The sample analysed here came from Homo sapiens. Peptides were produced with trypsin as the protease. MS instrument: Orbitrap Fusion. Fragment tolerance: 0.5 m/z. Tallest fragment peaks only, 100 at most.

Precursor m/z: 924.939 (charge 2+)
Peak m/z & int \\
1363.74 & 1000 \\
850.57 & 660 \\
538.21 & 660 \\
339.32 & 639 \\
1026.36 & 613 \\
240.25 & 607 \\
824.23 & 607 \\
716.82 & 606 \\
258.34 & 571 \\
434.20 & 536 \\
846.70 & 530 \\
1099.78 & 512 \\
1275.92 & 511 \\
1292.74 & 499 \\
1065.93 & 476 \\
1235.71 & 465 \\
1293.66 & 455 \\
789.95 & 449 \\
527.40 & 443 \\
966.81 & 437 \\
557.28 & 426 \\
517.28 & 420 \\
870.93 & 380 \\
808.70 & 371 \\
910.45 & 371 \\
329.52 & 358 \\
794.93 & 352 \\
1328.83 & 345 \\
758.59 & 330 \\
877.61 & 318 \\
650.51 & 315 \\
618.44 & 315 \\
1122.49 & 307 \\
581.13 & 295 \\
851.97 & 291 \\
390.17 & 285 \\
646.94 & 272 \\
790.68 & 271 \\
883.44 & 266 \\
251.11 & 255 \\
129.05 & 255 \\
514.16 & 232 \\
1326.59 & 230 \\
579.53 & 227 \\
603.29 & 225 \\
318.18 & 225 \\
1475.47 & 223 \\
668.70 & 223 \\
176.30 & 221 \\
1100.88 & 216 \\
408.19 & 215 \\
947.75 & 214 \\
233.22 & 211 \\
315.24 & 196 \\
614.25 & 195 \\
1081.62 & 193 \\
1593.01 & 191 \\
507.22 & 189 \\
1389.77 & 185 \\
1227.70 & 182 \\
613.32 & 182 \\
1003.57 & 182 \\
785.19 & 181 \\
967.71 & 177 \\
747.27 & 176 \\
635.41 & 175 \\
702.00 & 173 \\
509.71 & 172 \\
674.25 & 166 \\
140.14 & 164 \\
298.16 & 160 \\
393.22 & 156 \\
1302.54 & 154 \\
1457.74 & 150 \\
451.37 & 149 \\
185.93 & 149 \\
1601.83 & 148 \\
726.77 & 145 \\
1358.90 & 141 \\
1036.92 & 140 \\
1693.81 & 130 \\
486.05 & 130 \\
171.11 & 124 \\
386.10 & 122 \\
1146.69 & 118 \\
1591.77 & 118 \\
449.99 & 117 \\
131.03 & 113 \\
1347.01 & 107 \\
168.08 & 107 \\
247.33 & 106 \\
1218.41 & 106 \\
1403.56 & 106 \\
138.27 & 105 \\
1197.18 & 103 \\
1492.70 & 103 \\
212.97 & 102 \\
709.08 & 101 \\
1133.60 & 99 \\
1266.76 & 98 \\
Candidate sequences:
- KEVEAGPGDQQGDSYLR, secure, 99%
Modified residues: none; Theoretical neutral mass: 1847.8650 Da; Explained intensity: 30%; Bonds covered: 9 of 16; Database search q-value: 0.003; Protein match: WD repeat-containing protein 62 (WDR62, O43379); Protein positions: 961-977; Residues whose order the peaks leave open: K1-E2, P7-G8, Q10-D13, Y15-R17
Fragment assignments:
y3: 451.37
y4: 538.21
y8: 966.81
y9: 1081.62
y11: 1235.71
y11²⁺: 618.44
y12: 1292.74
y12²⁺: 646.94
y13: 1363.74
y14: 1492.70
y14²⁺: 747.27
y15: 1591.77
b2: 258.34
b5: 557.28
b6: 614.25
b9: 883.44
y5-H2O: 635.41
b2-H2O: 240.25
b3-H2O: 339.32
a3: 329.52
y8 M+1: 967.71
y12 M+1: 1293.66